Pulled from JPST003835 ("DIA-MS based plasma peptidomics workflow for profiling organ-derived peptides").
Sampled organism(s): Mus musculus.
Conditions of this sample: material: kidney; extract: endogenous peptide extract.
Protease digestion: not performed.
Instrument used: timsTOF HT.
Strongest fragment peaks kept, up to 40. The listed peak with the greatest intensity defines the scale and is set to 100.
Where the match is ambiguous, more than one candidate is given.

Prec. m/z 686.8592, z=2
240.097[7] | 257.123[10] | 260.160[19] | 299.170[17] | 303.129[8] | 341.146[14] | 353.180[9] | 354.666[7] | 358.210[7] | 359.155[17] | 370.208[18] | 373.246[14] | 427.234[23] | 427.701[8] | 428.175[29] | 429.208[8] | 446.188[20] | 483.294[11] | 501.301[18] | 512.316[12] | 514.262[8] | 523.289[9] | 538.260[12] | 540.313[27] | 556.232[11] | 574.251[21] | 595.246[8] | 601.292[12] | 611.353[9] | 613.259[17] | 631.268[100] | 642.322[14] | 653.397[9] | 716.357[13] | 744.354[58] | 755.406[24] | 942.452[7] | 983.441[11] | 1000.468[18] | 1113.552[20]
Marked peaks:
m/z 260.160: y2
m/z 373.246: y3
m/z 501.301: y4
m/z 359.155: b3
m/z 446.188: b4
m/z 574.251: b5
m/z 631.268: b6
m/z 744.354: b7
m/z 1000.468: b9
m/z 1113.552: b10
m/z 483.294: y4-H2O
m/z 341.146: b3-H2O
m/z 428.175: b4-H2O
m/z 556.232: b5-H2O
m/z 613.259: b6-H2O
m/z 983.441: b9-NH3
m/z 716.357: a7
m/z 257.123: int(QQ)
m/z 299.170: int(QGI)
m/z 303.129: int(SQS)
m/z 370.208: int(IQQ)
Putative peptide: [Acetyl]-TSQSQGIQQLLQ (secure)
Modified residues: acetylation on the N-terminus
Formula: C57H97N17O22
Monoisotopic mass: 1371.6994 Da
Error: +3.2 ppm
Bond coverage: 8 of 11
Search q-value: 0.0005
Source protein: V-type proton ATPase subunit G 3 (Atp6v1g3, Q8BMC1)
Position in protein: 2-13
Stretches of unproven order: T1-Q3, L11-Q12